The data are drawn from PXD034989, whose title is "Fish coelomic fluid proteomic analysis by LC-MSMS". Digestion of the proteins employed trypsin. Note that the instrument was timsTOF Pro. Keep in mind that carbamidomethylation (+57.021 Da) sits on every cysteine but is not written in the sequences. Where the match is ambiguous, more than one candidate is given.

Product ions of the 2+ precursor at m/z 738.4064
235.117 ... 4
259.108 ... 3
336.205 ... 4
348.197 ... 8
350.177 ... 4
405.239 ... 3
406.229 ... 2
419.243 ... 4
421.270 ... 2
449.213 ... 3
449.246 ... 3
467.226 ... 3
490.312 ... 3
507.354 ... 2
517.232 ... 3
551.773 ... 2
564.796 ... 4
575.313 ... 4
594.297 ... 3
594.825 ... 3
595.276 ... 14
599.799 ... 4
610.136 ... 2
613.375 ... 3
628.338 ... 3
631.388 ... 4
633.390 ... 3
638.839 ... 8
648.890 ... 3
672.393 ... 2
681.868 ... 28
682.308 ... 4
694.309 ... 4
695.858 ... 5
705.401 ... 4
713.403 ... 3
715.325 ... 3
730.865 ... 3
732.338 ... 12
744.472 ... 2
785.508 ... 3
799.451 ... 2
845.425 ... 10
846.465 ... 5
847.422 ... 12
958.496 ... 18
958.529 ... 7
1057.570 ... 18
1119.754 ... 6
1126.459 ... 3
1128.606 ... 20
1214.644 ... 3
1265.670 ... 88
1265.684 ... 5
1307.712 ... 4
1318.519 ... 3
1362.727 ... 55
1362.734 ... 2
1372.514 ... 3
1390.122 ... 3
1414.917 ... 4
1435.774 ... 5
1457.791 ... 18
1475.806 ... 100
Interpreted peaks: precursor (1475.806), y10 (1265.670), y11 (1362.727), y11^2 (681.868), y9 (1128.606), y7 (958.496), y8 (1057.570), y4 (595.276), y5 (732.338), y6 (845.425), b3 (348.197), internal-PH (235.117), b4 (419.243), b6 (631.388), y3-H2O (449.213), y3 (467.226), b6-H2O (613.375), y5-NH3 (715.325), b7 (744.472)
Call: IPHAVIIHQEYR
Match confidence: near certain
Molecular formula: C68H106N20O17; Calculated monoisotopic mass: 1474.8045 Da; Precursor mass error: -4.2 ppm; Intensity explained: 68%; Cleavages seen: 9 of 11; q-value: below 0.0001; Protein match: Complement factor H-like (LOC116046164, A0A8C9X943); Protein positions: 207-218; Order not shown by the fragments: E10-R12